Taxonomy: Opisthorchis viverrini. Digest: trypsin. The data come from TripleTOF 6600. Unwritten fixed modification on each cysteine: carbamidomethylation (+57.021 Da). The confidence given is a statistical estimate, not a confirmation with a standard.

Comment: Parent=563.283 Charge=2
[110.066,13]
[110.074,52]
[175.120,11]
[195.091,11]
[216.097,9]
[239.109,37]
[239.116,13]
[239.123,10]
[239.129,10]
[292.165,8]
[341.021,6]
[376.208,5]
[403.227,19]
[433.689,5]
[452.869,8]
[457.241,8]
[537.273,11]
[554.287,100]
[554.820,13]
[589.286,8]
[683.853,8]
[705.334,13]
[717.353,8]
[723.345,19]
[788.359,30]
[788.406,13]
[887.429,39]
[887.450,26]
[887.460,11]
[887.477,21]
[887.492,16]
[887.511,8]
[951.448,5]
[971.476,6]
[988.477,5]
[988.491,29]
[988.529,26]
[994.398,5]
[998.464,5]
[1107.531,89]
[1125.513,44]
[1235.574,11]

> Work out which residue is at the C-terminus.
R (arginine).

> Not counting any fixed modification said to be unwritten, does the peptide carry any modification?
No, there is none to report.

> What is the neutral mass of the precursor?
Result 1124.551 Da; calc: (m/z − 1.00728) × 2.

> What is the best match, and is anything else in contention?
HTVAQADLDR (0.99)

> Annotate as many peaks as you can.
  110.074 H immonium
  175.120 y1
  239.116 b2
  403.227 y3
  537.273 b5
  554.287 precursor-H2O 2+
  589.286 y5
  705.334 b7-H2O
  717.353 y6
  723.345 b7
  788.406 y7
  887.460 y8
  951.448 b9
  971.476 y9-NH3
  988.491 y9

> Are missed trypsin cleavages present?
Count: 0.

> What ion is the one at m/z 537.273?
The peak at m/z 537.273 belongs to b5, i.e. the first 5 residues (HTVAQ), charge 1+.

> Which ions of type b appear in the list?
b2, b5, b7 and b9.

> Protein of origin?
AAA+ ATPase domain-containing protein (T265_09503, A0A074ZGK8), residues 376 to 385; number of other genes with the same peptide: 1.